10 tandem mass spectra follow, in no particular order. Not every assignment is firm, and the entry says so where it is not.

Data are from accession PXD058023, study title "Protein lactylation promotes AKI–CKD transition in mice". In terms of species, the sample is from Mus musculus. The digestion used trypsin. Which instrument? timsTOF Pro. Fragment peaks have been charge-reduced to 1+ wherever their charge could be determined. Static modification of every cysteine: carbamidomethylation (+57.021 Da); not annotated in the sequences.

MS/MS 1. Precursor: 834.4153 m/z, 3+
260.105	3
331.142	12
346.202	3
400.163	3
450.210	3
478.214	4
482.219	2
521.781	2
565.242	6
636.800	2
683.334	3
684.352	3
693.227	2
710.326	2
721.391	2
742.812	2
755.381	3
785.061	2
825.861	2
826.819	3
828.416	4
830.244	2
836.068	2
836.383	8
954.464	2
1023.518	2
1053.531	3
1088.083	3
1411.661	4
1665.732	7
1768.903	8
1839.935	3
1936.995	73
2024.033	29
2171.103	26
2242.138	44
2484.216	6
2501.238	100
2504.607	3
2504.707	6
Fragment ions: 260.105 = b2, 331.142 = b3, 346.202 = y3, 478.214 = b4, 565.242 = b5, 683.334 = y6, 828.416 = precursor-H2O 3+, 954.464 = y9, 1053.531 = y10, 1768.903 = y16, 1839.935 = y17, 1936.995 = y18, 2024.033 = y19, 2171.103 = y20, 2242.138 = y21, 2501.238 = precursor
Interpretation: MQAFSPASSK[hydroxyisobutyryl]VDLVEAAEAHAQK
Confidence in the match: weak

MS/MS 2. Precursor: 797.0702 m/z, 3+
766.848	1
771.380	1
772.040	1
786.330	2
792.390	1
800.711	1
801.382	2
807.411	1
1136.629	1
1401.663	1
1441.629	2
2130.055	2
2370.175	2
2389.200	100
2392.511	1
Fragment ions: 807.411 = y12 2+, 1136.629 = y8, 2389.200 = precursor
Interpretation: KFHPEHFVCAFCLK[hydroxyisobutyryl]QLNK
Confidence in the match: very weak
Other contenders: KFHPEHFVCAFCLKQLNK[hydroxyisobutyryl] (very weak)

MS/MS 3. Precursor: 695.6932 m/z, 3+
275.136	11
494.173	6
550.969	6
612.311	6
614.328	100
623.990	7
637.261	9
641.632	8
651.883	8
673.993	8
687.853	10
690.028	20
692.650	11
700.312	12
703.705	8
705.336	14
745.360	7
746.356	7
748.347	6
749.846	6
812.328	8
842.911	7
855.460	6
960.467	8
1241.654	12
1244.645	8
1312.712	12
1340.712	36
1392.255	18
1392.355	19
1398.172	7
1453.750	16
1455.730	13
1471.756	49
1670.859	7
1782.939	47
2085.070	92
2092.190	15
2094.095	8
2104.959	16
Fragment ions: 275.136 = a3, 612.311 = b11-H2O 2+, 614.328 = y5, 690.028 = precursor-NH3 3+, 745.360 = y6, 855.460 = b8, 1241.654 = b11, 1312.712 = a12, 1340.712 = b12, 1453.750 = b13-H2O, 1471.756 = b13, 1782.939 = y15, 2085.070 = precursor
Interpretation: SNTPIKVDGK[hydroxyisobutyryl]DVMPEVNR
Confidence in the match: weak

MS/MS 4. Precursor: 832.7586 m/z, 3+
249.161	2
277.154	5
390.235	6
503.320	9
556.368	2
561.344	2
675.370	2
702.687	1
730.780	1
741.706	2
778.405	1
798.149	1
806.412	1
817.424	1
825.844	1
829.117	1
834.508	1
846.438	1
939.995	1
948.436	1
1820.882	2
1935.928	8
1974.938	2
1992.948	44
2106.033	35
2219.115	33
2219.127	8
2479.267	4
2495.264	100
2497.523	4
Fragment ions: 249.161 = a2, 277.154 = b2, 390.235 = b3, 503.320 = b4, 675.370 = b6, 702.687 = y18 3+, 806.412 = b7, 1935.928 = y16, 1974.938 = y17-H2O, 1992.948 = y17, 2106.033 = y18, 2219.115 = y19, 2495.264 = precursor
Interpretation: YIIIGDMGVGK[hydroxyisobutyryl]SCLLHQFTEK isolated at M+1
Confidence in the match: weak

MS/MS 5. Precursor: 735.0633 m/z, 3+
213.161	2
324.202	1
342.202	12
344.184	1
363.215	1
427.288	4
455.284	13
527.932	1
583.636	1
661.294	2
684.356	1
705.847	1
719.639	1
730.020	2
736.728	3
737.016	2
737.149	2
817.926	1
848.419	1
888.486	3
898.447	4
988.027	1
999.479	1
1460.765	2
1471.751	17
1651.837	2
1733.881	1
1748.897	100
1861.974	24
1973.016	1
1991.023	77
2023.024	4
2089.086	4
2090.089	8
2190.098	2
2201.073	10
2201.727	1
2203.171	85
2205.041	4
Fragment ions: 213.161 = b2, 342.202 = b3, 363.215 = y6 2+, 427.288 = a4, 455.284 = b4, 661.294 = internal PFNSTN, 888.486 = y7, 1651.837 = y13, 1748.897 = y14, 1861.974 = y15, 1973.016 = y16-H2O, 1991.023 = y16, 2090.089 = y17, 2203.171 = precursor
Interpretation: IVEIPFNSTNK[Lactyl]YQLSIHK
Confidence in the match: very weak

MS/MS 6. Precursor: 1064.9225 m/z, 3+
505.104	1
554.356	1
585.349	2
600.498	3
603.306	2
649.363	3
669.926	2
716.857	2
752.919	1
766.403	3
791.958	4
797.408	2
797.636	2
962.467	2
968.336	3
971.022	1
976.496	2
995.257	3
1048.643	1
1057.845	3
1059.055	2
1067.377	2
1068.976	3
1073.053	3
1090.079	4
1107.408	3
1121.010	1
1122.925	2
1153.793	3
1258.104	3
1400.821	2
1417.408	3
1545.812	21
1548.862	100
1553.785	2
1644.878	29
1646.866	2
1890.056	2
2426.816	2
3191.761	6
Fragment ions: 1545.812 = b12, 1548.862 = y15, 1644.878 = b13, 1890.056 = y18
Interpretation: LATFWHYAK[hydroxyisobutyryl]VELVPPTPAEIPTAIQSVK
Confidence in the match: very weak

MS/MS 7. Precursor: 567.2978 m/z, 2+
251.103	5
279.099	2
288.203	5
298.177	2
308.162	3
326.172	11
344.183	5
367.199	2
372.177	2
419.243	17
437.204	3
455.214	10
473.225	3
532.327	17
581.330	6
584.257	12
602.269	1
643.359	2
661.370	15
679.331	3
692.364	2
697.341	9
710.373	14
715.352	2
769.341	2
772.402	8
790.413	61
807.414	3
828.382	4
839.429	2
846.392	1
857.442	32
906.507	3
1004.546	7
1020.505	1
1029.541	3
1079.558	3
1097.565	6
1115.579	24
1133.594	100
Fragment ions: 288.203 = y2, 326.172 = b2-H2O, 344.183 = b2, 372.177 = internal EEL, 419.243 = y3, 455.214 = b3-H2O, 473.225 = b3, 532.327 = y4, 584.257 = b4-H2O, 602.269 = b4, 643.359 = y5-H2O, 661.370 = y5, 697.341 = b5-H2O, 715.352 = b5, 772.402 = y6-H2O, 790.413 = y6, 828.382 = b6-H2O, 846.392 = b6, 1004.546 = y7, 1133.594 = precursor
Interpretation: EK[hydroxyisobutyryl]EELMLR
Confidence in the match: strong
Taxon: Mus musculus

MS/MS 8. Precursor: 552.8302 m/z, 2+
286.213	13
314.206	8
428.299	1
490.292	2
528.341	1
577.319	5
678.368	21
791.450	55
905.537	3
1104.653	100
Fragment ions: 286.213 = a2, 314.206 = b2, 490.292 = y4, 528.341 = b4, 577.319 = y5, 678.368 = y6, 791.450 = y7, 1104.653 = precursor
Interpretation: K[Lactyl]IITSTLEK
Confidence in the match: moderate

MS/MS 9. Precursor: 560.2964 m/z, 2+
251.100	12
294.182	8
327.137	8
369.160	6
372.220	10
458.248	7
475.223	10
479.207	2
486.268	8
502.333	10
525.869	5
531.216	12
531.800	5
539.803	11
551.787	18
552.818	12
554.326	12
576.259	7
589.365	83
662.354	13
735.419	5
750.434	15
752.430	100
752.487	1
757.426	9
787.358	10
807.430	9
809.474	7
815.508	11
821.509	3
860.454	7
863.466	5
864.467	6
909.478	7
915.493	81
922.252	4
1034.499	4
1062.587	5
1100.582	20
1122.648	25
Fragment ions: 251.100 = internal YS, 372.220 = y2-NH3, 458.248 = y6 2+, 502.333 = y3, 531.216 = b4, 551.787 = precursor-NH3 2+, 589.365 = y4, 752.430 = y5, 915.493 = y6
Interpretation: GFYYSLK[hydroxyisobutyryl]R
Confidence in the match: strong
Taxon: Mus musculus

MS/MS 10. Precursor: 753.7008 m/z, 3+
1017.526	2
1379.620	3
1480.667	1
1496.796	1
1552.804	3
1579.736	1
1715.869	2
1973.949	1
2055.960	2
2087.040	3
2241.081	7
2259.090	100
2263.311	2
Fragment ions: no ion series assigned
Interpretation: no confident match